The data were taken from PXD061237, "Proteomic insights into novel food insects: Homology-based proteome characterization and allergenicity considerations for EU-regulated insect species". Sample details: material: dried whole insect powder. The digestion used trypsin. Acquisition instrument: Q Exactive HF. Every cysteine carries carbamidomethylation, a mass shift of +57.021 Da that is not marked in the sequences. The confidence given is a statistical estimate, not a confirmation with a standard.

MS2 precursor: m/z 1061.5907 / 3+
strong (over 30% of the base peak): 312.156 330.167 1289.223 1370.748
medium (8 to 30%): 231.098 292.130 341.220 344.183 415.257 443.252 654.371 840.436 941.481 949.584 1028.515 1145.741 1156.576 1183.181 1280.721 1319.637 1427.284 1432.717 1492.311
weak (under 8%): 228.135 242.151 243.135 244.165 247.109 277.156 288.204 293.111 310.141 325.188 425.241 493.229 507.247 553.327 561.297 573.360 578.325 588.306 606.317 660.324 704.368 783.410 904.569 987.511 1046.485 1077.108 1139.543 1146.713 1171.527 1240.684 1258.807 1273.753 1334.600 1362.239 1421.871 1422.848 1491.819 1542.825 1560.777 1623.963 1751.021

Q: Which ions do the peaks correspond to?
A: 1289.223 (y22²⁺), 312.156 (b3-H2O), 330.167 (b3), 1370.748 (y23²⁺), 1028.515 (y9), 1319.637 (y11), 443.252 (b4), 1156.576 (y10), 292.130 (int YQ), 344.183 (int TEL), 840.436 (y7), 1183.181 (y20²⁺), 941.481 (y8), 415.257 (a4), 1280.721 (y22-NH3²⁺), 1492.311 (y25²⁺ iso1), 1432.717 (y12), 231.098 (int TE), 1427.284 (y24²⁺), 654.371 (y5), 507.247 (int TELY), 1560.777 (y13), 606.317 (b5), 243.135 (int EL), 277.156 (int LY), 242.151 (int IQ), 1240.684 (y21²⁺), 588.306 (b5-H2O), 660.324 (y11²⁺), 1491.819 (y25²⁺), 1751.021 (b15), 783.410 (y6), 425.241 (b4-H2O), 553.327 (y4), 1362.239 (y23-NH3²⁺), 288.204 (y2), 1077.108 (y18²⁺), 1139.543 (y10-NH3)

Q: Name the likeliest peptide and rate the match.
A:
* VTELYPN[+0.9840]VLRPLLIQIYQSTGETHQIR, almost certain, 98%

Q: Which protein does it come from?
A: Vitellogenin B (A0A4Y5R7W2, Locusta migratoria), residues 213 to 239; it is shared, with other genes numbering 1.

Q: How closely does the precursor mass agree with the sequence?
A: Taking 1061.5785 as the calculated m/z, the error equals +11.5 ppm.

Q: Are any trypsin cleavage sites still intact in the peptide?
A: None were missed.

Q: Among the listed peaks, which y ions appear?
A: y2, y4, y5, y6, y7, y8, y9, y10, y11, y12, y13, y18, y20, y21, y22, y23, y24 and y25.